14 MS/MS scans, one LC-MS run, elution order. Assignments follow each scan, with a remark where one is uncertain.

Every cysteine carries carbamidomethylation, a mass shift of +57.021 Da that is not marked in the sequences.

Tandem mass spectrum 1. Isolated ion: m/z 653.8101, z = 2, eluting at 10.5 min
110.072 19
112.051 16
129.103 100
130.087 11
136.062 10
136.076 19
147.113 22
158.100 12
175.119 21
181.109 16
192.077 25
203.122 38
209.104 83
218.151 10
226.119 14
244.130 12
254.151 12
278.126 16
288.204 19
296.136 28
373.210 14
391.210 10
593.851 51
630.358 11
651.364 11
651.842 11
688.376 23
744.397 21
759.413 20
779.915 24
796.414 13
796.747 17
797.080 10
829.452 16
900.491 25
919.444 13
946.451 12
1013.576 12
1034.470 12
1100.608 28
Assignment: GTLDCAGVNDRK picked at isotope +1 (prob. 85%)
Theoretical neutral mass: 1304.6143 Da
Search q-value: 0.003
Precursor neutral mass: 1305.606 Da (M+1 peak)
Assigned peaks: 129.103 = y1-H2O+, 130.087 = y1-NH3+, 147.113 = y1+, 254.151 = b3-H2O+, 688.376 = y6+, 759.413 = y7+, 919.444 = y8+, 1034.470 = y9+

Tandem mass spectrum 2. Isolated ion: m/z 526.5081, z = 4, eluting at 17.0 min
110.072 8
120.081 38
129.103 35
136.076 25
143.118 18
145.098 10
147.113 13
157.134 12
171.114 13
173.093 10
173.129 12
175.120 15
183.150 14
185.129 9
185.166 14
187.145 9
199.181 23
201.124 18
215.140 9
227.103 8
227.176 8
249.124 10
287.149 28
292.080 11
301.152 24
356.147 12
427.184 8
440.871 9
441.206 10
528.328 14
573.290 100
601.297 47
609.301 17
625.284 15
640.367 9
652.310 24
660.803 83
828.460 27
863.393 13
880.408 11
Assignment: MCTVAQGVHHGAAPIPEEAK (prob. 90%)
Theoretical neutral mass: 2102.0037 Da
Mass error: -0.2 ppm
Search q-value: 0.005
Precursor neutral mass: 2102.003 Da
Assigned peaks: 110.072 = immonium H, 129.103 = y1-H2O+, 147.113 = y1+, 201.124 = y2-NH3+, 287.149 = y5++, 292.080 = b2+, 356.147 = internal PEE, 427.184 = internal PEEA, 440.871 = b13+++, 441.206 = b13+++ isotope, 573.290 = y5+, 625.284 = b12++, 660.803 = b13++

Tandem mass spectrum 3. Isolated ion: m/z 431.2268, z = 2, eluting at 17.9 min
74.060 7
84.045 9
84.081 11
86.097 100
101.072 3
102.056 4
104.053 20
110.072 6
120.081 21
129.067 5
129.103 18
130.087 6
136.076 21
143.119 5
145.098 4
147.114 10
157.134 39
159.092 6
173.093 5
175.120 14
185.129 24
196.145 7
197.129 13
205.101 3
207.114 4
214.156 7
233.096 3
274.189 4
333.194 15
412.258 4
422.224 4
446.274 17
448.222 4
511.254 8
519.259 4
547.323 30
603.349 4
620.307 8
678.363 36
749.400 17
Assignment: QITADWK (prob. 90%)
Theoretical neutral mass: 860.4392 Da
Mass error: -0.2 ppm
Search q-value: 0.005
Precursor neutral mass: 860.439 Da
Assigned peaks: 74.060 = immonium T, 84.045 = immonium Q-NH3, 84.081 = immonium K-NH3, 86.097 = immonium L/I, 101.072 = a1+, 129.103 = y1-H2O+, 130.087 = y1-NH3+, 147.114 = y1+, 159.092 = immonium W, 214.156 = a2+, 333.194 = y2+, 422.224 = precursor-H2O++, 448.222 = y3+, 511.254 = b5-H2O+, 519.259 = y4+, 620.307 = y5+

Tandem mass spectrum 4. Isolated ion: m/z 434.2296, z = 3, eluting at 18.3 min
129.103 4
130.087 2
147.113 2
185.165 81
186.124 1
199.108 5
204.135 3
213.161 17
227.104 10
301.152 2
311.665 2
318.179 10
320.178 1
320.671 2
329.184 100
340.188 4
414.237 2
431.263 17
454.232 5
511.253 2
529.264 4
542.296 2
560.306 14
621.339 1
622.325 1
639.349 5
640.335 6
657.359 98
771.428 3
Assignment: unidentified
Precursor neutral mass: 1299.667 Da

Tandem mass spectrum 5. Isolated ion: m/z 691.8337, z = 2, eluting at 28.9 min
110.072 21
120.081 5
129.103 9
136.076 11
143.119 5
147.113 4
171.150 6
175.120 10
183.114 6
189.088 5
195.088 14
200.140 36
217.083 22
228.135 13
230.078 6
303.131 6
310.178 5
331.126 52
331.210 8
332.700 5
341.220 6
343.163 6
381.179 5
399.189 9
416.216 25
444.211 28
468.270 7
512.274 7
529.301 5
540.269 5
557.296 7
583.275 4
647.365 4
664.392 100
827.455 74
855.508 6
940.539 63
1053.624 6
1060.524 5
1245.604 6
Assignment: HGQGFAGLYNRY (prob. 75%)
Precursor neutral mass: 1381.653 Da
Assigned peaks: 110.072 = immonium H, 120.081 = immonium F, 136.076 = immonium Y, 195.088 = b2+, 1060.524 = y9+, 1245.604 = y11+

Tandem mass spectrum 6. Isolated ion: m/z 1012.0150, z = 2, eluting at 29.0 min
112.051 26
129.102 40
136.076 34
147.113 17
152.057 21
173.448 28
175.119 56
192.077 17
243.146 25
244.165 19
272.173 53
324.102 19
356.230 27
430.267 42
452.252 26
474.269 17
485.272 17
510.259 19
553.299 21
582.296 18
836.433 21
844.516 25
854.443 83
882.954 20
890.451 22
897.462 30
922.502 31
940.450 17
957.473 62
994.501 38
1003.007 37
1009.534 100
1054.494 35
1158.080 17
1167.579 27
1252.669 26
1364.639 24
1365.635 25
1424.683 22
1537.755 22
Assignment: NKIEIEQLNHEAEVAER picked at isotope +1 (prob. 98%)
Theoretical neutral mass: 2021.0178 Da
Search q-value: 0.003
Precursor neutral mass: 2022.015 Da (M+1 peak)
Assigned peaks: 175.119 = y1+, 243.146 = b2+, 356.230 = b3+, 474.269 = y4+, 485.272 = b4+, 890.451 = y15++, 940.450 = y8+, 1003.007 = precursor-NH3++, 1054.494 = y9+, 1167.579 = y10+, 1424.683 = y12+, 1537.755 = y13+

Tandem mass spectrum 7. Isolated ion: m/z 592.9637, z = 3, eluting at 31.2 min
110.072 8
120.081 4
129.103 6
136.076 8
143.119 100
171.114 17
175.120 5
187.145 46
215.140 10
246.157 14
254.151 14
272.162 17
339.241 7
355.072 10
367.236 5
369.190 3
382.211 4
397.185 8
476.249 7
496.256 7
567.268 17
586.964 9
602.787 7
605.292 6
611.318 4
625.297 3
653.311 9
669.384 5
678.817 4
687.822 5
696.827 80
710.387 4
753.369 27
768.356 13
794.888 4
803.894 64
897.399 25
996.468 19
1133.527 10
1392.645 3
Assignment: unidentified
Precursor neutral mass: 1775.869 Da

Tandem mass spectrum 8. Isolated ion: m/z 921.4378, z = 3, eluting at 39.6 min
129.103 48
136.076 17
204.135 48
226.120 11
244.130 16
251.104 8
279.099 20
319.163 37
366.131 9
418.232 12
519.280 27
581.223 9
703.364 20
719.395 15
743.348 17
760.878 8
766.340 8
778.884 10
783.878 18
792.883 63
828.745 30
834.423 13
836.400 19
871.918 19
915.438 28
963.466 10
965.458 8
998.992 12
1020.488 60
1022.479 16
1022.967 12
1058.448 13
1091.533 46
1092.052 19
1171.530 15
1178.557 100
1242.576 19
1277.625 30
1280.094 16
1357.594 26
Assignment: YDSSQGKYELADKVSAGEDSITVDGK (prob. 75%)
Precursor neutral mass: 2761.292 Da
Assigned peaks: 129.103 = y1-H2O+, 136.076 = immonium Y, 204.135 = y2+, 244.130 = internal DK, 251.104 = a2+, 279.099 = b2+, 319.163 = y3+, 366.131 = b3+, 418.232 = y4+, 519.280 = y5+, 581.223 = b5+, 703.364 = y14++, 719.395 = y7+, 743.348 = b13++, 760.878 = y15++, 766.340 = b7+, 783.878 = b14-H2O++, 792.883 = b14++, 828.745 = y24+++, 834.423 = y8+, 836.400 = b15++, 871.918 = b16++, 915.438 = precursor-H2O+++, 963.466 = y9+, 998.992 = y19++, 1020.488 = y10+, 1058.448 = b9+, 1091.533 = y11+, 1171.530 = b10+, 1178.557 = y12+, 1242.576 = b11+, 1277.625 = y13+, 1280.094 = b24++, 1357.594 = b12+

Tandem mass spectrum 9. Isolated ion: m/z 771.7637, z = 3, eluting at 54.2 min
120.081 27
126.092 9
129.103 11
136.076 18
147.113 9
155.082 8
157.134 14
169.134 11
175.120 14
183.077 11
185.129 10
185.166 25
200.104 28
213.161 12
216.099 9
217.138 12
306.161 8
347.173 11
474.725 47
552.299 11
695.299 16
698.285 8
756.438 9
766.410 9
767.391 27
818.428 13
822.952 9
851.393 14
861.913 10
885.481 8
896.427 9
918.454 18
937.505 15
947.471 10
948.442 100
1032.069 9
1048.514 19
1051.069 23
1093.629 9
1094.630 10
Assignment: none found
Precursor neutral mass: 2312.269 Da

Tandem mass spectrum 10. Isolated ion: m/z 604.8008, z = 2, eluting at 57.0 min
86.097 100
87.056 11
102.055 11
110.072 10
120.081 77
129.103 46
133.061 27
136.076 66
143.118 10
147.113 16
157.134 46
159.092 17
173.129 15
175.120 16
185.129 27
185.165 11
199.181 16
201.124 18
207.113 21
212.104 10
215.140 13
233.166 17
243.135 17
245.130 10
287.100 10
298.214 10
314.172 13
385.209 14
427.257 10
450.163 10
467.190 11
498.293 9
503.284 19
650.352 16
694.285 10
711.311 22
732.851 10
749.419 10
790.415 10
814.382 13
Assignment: AIIEAPFYGNN (prob. 99%)
Theoretical neutral mass: 1207.5873 Da
Mass error: -0.2 ppm
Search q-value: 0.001
Precursor neutral mass: 1207.587 Da
Assigned peaks: 86.097 = immonium L/I, 87.056 = immonium N, 102.055 = immonium E, 120.081 = immonium F, 133.061 = y1+, 136.076 = immonium Y, 157.134 = a2+, 185.129 = b2+, 215.140 = internal IE-CO, 243.135 = internal IE, 245.130 = internal PF, 287.100 = y3-NH3+, 298.214 = b3+, 314.172 = internal IEA, 427.257 = b4+, 450.163 = y4-NH3+, 467.190 = y4+, 498.293 = b5+, 694.285 = y6-NH3+, 711.311 = y6+

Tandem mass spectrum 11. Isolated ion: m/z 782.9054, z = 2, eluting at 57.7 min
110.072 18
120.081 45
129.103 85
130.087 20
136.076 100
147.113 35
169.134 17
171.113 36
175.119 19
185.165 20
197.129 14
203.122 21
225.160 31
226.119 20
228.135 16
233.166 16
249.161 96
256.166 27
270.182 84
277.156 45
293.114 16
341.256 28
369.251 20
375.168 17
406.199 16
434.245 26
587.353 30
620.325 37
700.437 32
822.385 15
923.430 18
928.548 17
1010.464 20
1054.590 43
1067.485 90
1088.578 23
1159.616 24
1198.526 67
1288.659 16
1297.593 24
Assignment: LYEACN[Deamidated]ILAQQLK (prob. 98%)
Theoretical neutral mass: 1563.7967 Da
Mass error: -0.3 ppm
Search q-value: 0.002
Precursor neutral mass: 1563.796 Da
Assigned peaks: 129.103 = y1-H2O+, 130.087 = y1-NH3+, 136.076 = immonium Y, 147.113 = y1+, 249.161 = a2+, 277.156 = b2+, 406.199 = b3+, 587.353 = y5+, 700.437 = y6+, 928.548 = y8+, 1088.578 = y9+, 1159.616 = y10+, 1288.659 = y11+

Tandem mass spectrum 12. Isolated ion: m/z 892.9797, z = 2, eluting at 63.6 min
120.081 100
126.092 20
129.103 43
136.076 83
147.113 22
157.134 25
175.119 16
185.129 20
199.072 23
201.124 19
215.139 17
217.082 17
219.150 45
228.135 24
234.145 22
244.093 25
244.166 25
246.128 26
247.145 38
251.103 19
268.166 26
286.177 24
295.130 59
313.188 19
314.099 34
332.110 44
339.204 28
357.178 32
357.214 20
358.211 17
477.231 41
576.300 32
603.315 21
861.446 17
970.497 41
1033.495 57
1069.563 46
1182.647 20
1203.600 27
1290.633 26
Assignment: FVINEIVNQDLAANPK (prob. 90%)
Theoretical neutral mass: 1783.9468 Da
Mass error: -1.1 ppm
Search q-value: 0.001
Precursor neutral mass: 1783.945 Da
Assigned peaks: 120.081 = immonium F, 129.103 = y1-H2O+, 147.113 = y1+, 219.150 = a2+, 244.166 = y2+, 247.145 = b2+, 357.178 = internal INE, 358.211 = y3+, 603.315 = b5+, 970.497 = y9+, 1069.563 = y10+, 1182.647 = y11+

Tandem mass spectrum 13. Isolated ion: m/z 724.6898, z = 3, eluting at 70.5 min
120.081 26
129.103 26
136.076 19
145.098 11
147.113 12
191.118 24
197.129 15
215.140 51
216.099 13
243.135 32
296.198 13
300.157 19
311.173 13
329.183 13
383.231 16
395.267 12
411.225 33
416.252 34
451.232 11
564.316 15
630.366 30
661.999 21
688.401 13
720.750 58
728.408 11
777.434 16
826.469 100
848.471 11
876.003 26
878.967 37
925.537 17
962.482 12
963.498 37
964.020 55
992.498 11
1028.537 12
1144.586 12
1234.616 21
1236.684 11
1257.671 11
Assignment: unidentified
Precursor neutral mass: 2171.048 Da

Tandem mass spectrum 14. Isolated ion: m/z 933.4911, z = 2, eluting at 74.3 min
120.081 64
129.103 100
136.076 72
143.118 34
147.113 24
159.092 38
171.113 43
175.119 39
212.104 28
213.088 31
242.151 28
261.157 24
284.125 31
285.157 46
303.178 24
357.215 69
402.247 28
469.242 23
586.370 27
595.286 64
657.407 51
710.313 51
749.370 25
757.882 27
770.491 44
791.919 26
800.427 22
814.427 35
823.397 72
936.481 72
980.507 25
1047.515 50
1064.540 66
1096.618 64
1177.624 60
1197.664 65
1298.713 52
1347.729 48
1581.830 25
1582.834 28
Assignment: VANPDATTYYLAAIVGAR (prob. 99%)
Theoretical neutral mass: 1864.9683 Da
Mass error: -0.4 ppm
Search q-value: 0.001
Precursor neutral mass: 1864.968 Da
Assigned peaks: 136.076 = immonium Y, 143.118 = a2+, 171.113 = b2+, 175.119 = y1+, 284.125 = internal PDA, 285.157 = b3+, 303.178 = y3+, 402.247 = y4+, 586.370 = y6+, 657.407 = y7+, 770.491 = y8+, 1096.618 = y10+, 1197.664 = y11+, 1298.713 = y12+, 1581.830 = y15+, 1582.834 = y15+ isotope

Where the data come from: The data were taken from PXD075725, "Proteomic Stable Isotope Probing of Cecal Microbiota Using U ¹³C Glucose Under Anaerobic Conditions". Recorded for this sample: organism: mouse cecal microbiota; treatment: 100% U-13C glucose labelling; medium: deoxygenated M9 medium with 0.3 g/L sodium thioglycolate; setting: anaerobic incubation. Protease: trypsin. The measurements used Orbitrap Fusion Lumos as the mass spectrometer and HCD for fragmentation.